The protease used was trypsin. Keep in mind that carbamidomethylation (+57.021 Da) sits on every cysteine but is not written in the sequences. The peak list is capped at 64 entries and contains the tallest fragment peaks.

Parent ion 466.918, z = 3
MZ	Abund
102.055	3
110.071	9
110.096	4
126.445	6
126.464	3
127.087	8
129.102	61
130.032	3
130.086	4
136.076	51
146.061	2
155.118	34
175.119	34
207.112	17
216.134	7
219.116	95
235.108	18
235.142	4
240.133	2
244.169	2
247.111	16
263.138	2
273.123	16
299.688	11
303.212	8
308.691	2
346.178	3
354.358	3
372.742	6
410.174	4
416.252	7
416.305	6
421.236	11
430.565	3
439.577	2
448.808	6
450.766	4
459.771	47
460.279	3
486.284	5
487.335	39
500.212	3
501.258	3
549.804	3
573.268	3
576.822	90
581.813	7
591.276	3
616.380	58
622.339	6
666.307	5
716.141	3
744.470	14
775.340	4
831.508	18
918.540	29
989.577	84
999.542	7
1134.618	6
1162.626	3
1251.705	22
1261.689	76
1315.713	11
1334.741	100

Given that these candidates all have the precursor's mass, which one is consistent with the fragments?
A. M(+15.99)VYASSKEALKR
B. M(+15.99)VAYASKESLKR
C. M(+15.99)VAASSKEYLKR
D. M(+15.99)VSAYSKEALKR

Answer: A (M(+15.99)VYASSKEALKR).

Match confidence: secure, 99%
Peak annotations: 175.119 y1 | 303.212 y2 | 416.305 y3 | 487.335 y4 | 244.169 y4++ | 616.380 y5 | 308.691 y5++ | 744.470 y6 | 372.742 y6++ | 831.508 y7 | 416.252 y7++ | 918.540 y8 | 459.771 y8++ | 989.577 y9 | 576.822 y10++ | 1251.705 y11 | 247.111 b2 | 410.174 b3 | 299.688 y5-H2O++ | 450.766 y8-H2O++ | 486.284 y9-H2O++ | 1134.618 y10-H2O | 346.178 b3-CH4SO | 591.276 b6-CH4SO | 219.116 a2 | 207.112 int YA-CO | 216.134 int SK | 235.108 int YA | 235.142 int VY-CO | 263.138 int VY | 102.055 imm E | 136.076 imm Y